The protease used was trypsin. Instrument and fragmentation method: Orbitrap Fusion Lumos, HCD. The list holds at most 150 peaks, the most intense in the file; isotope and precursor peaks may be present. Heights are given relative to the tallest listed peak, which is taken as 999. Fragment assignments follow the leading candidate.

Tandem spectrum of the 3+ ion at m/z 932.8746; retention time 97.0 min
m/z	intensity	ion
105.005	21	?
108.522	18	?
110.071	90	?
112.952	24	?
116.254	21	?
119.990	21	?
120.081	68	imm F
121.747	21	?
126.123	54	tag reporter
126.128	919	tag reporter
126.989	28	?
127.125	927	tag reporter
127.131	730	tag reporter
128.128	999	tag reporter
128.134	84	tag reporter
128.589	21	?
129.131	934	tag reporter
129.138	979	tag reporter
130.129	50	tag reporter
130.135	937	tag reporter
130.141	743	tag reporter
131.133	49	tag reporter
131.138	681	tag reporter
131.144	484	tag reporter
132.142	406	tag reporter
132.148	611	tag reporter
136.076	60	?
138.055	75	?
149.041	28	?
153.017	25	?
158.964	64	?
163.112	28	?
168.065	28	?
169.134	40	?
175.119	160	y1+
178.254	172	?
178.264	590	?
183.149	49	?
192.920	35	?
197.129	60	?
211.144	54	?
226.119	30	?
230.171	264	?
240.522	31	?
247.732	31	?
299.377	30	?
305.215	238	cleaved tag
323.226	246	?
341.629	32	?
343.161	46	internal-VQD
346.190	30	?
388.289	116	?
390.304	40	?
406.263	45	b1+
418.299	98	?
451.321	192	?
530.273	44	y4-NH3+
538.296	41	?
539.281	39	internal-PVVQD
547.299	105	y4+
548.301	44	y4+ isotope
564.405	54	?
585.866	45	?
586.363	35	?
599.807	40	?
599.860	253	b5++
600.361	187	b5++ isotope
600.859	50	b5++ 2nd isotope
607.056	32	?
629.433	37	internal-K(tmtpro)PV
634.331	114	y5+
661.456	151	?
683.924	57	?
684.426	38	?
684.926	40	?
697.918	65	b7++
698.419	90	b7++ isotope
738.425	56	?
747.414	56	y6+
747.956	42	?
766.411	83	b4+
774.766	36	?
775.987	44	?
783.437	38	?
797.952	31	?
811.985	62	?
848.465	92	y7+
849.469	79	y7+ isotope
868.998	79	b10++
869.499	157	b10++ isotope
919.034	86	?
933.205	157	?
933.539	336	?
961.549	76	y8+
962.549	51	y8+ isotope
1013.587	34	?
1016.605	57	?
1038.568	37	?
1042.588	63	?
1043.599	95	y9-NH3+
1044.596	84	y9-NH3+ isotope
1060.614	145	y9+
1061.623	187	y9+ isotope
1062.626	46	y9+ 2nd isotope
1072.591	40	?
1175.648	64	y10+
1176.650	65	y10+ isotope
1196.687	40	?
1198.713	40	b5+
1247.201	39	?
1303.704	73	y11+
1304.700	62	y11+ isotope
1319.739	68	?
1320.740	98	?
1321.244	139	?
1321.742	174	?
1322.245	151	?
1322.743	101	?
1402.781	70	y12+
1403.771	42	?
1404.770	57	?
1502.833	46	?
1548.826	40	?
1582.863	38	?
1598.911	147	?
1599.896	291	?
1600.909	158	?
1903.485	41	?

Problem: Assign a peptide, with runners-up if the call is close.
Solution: (tmtpro)-TSC(cam)LK(tmtpro)PVVQDVLTISPFQR - secure

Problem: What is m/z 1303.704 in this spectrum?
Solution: m/z 1303.704 is assigned as y11+, that is, the last 11 residues (QDVLTISPFQR), charge 1+.

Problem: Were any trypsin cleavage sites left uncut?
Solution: None present.

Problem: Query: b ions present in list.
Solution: b1, b4, b5, b7 and b10.